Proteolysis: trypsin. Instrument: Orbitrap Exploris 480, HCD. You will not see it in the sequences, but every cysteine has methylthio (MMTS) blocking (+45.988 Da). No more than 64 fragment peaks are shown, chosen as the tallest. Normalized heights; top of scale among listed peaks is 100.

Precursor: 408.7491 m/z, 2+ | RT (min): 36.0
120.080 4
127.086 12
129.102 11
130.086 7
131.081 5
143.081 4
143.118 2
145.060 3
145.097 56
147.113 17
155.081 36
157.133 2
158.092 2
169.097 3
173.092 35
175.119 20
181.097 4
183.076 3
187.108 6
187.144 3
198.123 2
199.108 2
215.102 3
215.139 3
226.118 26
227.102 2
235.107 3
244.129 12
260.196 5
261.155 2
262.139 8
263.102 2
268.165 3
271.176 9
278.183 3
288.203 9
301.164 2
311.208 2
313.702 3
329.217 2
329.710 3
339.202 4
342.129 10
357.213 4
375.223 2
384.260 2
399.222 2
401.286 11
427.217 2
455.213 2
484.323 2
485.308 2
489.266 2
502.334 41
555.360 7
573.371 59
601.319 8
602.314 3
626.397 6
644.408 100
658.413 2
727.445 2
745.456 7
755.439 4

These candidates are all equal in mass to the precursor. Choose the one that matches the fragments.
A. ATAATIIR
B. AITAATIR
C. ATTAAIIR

Which one? A, ATAATIIR.

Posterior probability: 99%
Fragment annotation: 175.119 (y1), 288.203 (y2), 401.286 (y3), 502.334 (y4), 573.371 (y5), 644.408 (y6), 745.456 (y7), 173.092 (b2), 244.129 (b3), 158.092 (y1-NH3), 271.176 (y2-NH3), 384.260 (y3-NH3), 484.323 (y4-H2O), 485.308 (y4-NH3), 555.360 (y5-H2O), 278.183 (y5-H2O^2), 626.397 (y6-H2O), 313.702 (y6-H2O^2), 727.445 (y7-H2O), 155.081 (b2-H2O), 226.118 (b3-H2O), 145.097 (a2), 143.081 (int AA), 187.144 (int TI-CO), 215.139 (int TI), 357.213 (int AATI)